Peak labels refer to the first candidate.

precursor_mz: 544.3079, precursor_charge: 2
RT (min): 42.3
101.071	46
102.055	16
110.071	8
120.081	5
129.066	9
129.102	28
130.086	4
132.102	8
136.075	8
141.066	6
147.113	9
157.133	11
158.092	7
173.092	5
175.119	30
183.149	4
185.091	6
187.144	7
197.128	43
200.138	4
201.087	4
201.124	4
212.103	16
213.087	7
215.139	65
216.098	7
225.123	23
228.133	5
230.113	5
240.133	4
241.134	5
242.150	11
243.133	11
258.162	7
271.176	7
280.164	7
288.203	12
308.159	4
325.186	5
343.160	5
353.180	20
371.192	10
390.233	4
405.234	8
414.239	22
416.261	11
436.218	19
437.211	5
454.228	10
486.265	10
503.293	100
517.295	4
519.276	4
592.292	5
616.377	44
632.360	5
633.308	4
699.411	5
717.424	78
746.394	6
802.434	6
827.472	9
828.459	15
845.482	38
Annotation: imm. Q 101.07, a1 102.06, y1-NH3 158.09, y1 175.12, internal-IS 201.12, internal-QT-H2O 212.10, a2 215.14, internal-SQ 216.10, b2-H2O 225.12, internal-QT 230.11, internal-LQ 242.15, b2 243.13, y2-NH3 271.18, y2 288.20, b3-H2O 353.18, b3 371.19, y7-H2O^2+ 414.24, y3 416.26, b4-H2O 454.23, y4-NH3 486.27, y4 503.29, y5 616.38, y6-H2O 699.41, y6 717.42, y7-H2O 827.47, y7-NH3 828.46, y7 845.48
Peptide: ELQTISQLR, 99%
Precursor error: -1.9 ppm
Backbone bonds with an ion: 7 of 8
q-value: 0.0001
Protein match: FGFR1 oncogene partner 2 homolog (Fgop2, Q9VM65)
Residues: 160-168
Precursor neutral mass: 1086.601 Da
Order not fixed by the main ion series: E1-L2

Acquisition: Source species: Drosophila melanogaster. The proteins underwent trypsin digestion. Measured on Q Exactive (HCD).